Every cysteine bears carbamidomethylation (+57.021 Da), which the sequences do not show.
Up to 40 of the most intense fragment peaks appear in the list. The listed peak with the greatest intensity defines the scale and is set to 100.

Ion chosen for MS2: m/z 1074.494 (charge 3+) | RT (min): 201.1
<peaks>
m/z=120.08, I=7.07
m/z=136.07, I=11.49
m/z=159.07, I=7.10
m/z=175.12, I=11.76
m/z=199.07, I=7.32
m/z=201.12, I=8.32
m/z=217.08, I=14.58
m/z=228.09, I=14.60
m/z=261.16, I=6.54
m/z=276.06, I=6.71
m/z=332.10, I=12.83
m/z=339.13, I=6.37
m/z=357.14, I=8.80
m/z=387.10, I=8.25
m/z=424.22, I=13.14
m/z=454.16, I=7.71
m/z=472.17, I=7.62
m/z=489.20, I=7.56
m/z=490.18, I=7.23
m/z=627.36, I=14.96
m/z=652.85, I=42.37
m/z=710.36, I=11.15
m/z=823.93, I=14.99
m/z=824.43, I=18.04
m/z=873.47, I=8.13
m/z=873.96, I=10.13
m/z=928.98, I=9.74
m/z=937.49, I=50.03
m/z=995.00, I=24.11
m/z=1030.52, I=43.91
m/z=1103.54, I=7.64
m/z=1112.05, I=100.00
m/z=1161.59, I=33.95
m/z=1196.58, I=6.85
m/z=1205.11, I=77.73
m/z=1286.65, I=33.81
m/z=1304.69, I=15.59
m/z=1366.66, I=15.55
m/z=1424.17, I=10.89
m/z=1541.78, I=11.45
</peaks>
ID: ASSEN[Deamidated]CYSVYADQVNIDYLMNRPQNLR (98%)
Mods: deamidation on N5
Calculated monoisotopic mass: 3220.4554 Da
Intensity explained: 77%
Backbone bonds with an ion: 14 of 26
Protein: A-kinase anchor protein 4 (AKAP4, Q5JQC9)
Measured neutral mass: 3220.460 Da
Peaks accounted for: int N[Deamidated]C = 276.06, b4-H2O = 357.14, b5-H2O = 472.17, b5 = 490.18, y5 = 627.36, y10++ = 652.85, y11++ = 710.36, y13++ = 823.93, y13++ 13C = 824.43, y14++ = 873.47, y15-NH3++ = 928.98, y15++ = 937.49, y16++ = 995.00, y17++ = 1030.52, y18-NH3++ = 1103.54, y18++ = 1112.05, y19++ = 1161.59, y20-NH3++ = 1196.58, y20++ = 1205.11, y21++ = 1286.65, y10 = 1304.69, y22++ = 1366.66, y23++ = 1424.17

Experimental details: Source organism: Homo sapiens. Digest: trypsin. The peptide ions were fragmented by HCD.